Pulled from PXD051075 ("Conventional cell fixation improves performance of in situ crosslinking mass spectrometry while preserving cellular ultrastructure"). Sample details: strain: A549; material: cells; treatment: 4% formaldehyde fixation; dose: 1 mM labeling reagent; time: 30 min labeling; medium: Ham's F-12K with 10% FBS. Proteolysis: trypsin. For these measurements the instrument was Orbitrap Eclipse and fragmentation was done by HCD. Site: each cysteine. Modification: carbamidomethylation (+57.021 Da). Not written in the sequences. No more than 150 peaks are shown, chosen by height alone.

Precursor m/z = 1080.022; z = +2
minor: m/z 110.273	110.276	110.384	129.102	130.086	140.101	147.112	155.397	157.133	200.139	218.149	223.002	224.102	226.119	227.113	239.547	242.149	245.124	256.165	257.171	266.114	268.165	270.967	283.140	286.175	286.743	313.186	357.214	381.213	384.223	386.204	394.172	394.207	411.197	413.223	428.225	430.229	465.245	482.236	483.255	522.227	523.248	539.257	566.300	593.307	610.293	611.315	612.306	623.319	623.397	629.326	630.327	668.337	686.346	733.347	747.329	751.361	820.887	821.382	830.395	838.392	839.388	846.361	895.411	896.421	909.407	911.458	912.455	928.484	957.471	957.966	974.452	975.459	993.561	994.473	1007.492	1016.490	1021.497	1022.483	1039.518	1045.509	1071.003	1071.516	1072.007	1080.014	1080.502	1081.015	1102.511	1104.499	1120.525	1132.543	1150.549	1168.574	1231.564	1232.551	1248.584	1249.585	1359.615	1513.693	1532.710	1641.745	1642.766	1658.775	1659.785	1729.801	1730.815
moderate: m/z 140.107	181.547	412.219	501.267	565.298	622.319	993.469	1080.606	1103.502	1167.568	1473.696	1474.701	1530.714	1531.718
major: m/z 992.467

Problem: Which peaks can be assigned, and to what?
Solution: 129.102 = y1-H2O; 130.086 = y1-NH3; 147.112 = y1; 200.139 = y2-H2O; 218.149 = y2; 226.119 = internal PQ; 256.165 = internal K(prop)A; 268.165 = internal TK(prop)-H2O; 283.140 = internal QGP; 286.175 = internal TK(prop); 357.214 = internal TK(prop)A; 381.213 = y3; 384.223 = internal K(prop)AQ; 411.197 = internal QGPQ; 412.219 = b4-H2O; 413.223 = b4-H2O+i; 430.229 = b4; 482.236 = internal PQQQ; 483.255 = b5-H2O; 501.267 = b5; 565.298 = y5; 566.300 = y5+i; 611.315 = b6-H2O; 622.319 = y6; 623.319 = y6+i; 629.326 = b6; 630.327 = b6+i; 668.337 = b7-H2O; 686.346 = b7; 733.347 = y7-H2O; 751.361 = y7; 820.887 = y16-H2O^2; 821.382 = y16-H2O^2+i; 838.392 = y8; 839.388 = y8+i; 895.411 = y9; 896.421 = y9+i; 911.458 = b9; 912.455 = b9+i; 957.471 = y18^2; 957.966 = y18^2+i; 974.452 = y10-H2O; 975.459 = y10-H2O+i; 992.467 = y10; 993.469 = y10+i; 994.473 = y10+2i; 1021.497 = b10-H2O; 1022.483 = b10-NH3; 1039.518 = b10; 1080.014 = parent^2; 1102.511 = y11-H2O; 1103.502 = y11-NH3; 1104.499 = y11-NH3+i; 1120.525 = y11; 1150.549 = b11-NH3; 1167.568 = b11; 1168.574 = b11+i; 1231.564 = y12-NH3; 1248.584 = y12; 1249.585 = y12+i; 1359.615 = y13-NH3; 1473.696 = y14; 1474.701 = y14+i; 1513.693 = y15-NH3; 1530.714 = y15; 1531.718 = y15+i; 1532.710 = y15+2i; 1641.745 = y16-NH3; 1658.775 = y16; 1659.785 = y16+i; 1729.801 = y17; 1730.815 = y17+i

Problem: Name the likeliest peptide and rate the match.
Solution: {"GSTK(prop)AQGPQQQPGSEGPSYAK": "strong"}

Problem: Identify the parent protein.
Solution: Mitochondrial import inner membrane translocase subunit TIM50 (TIMM50, Q3ZCQ8, Homo sapiens), residues 44 to 64.

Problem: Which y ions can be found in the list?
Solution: y1, y2, y3, y5, y6, y7, y8, y9, y10, y11, y12, y14, y15, y16, y17 and y18.

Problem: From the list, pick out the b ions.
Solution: b4, b5, b6, b7, b9, b10 and b11.